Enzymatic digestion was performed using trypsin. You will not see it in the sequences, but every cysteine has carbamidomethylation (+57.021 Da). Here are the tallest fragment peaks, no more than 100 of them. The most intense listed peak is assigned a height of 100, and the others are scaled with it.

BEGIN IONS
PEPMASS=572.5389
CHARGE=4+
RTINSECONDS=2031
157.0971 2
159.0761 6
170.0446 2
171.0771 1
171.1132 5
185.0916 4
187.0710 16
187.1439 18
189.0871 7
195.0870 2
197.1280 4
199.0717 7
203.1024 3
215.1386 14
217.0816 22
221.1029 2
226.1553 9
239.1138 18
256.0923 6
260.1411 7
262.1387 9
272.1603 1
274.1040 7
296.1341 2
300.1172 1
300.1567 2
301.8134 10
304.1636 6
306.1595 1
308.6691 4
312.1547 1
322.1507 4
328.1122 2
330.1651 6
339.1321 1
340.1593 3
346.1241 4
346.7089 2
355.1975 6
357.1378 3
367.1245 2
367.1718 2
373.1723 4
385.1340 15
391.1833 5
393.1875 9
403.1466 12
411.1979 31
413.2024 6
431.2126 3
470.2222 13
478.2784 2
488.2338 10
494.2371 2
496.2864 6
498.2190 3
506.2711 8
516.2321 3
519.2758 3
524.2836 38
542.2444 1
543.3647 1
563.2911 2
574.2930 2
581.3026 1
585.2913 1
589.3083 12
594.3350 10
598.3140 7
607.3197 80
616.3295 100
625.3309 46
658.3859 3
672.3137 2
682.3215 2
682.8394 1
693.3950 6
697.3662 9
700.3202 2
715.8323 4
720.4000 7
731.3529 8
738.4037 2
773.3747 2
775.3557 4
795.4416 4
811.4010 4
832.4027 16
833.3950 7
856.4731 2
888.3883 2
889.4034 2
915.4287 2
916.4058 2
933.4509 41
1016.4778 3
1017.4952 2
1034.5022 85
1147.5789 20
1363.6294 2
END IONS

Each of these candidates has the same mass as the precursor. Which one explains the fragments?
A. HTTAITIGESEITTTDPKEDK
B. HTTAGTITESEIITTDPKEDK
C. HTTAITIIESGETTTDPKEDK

HTTAITIGESEITTTDPKEDK, candidate A. b and y ions matched: 21 for A, 13 for B and 17 for C.

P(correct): 99%
Fragment annotation:
m/z 616.3295: y5
m/z 1034.5022: y9
m/z 607.3197: b6-H2O
m/z 625.3309: b6
m/z 933.4509: y8
m/z 524.2836: b5
m/z 411.1979: b4
m/z 217.0816: int. ES
m/z 1147.5789: y10
m/z 239.1138: b2
m/z 187.1439: int. IT-CO
m/z 187.0710: int. GE
m/z 832.4027: y7
m/z 215.1386: int. IT
m/z 470.2222: int. DPKE
m/z 403.1466: int. GESE
m/z 393.1875: b4-H2O
m/z 262.1387: y2
m/z 226.1553: int. PK
m/z 506.2711: b5-H2O
m/z 731.3529: y6
m/z 199.0717: int. ES-H2O
m/z 598.3140: y5-H2O
m/z 720.4000: b7-H2O
m/z 274.1040: int. GES
m/z 260.1411: y4^2+
m/z 189.0871: int. ES-CO
m/z 256.0923: int. GES-H2O
m/z 159.0761: int. GE-CO
m/z 496.2864: a5
m/z 330.1651: int. SEI
m/z 355.1975: int. PKE
m/z 304.1636: b6-H2O^2+
m/z 391.1833: y3
m/z 171.1132: int. IG
m/z 775.3557: y14^2+
m/z 373.1723: y3-H2O
m/z 346.1241: int. ESE
m/z 322.1507: b3-H2O
m/z 308.6691: y5^2+
m/z 197.1280: int. IT-H2O
m/z 795.4416: b8
m/z 185.0916: int. TT-H2O
m/z 431.2126: int. SEIT
m/z 340.1593: b3
m/z 203.1024: int. TT
m/z 1016.4778: y9-H2O
m/z 519.2758: y4
m/z 682.3215: y12^2+
m/z 328.1122: int. ESE-H2O
m/z 221.1029: b2-H2O
m/z 300.1567: y5-NH3^2+
m/z 574.2930: y10^2+
m/z 915.4287: y8-H2O
m/z 738.4037: b7
m/z 312.1547: int. SEI-H2O
m/z 272.1603: int. TIG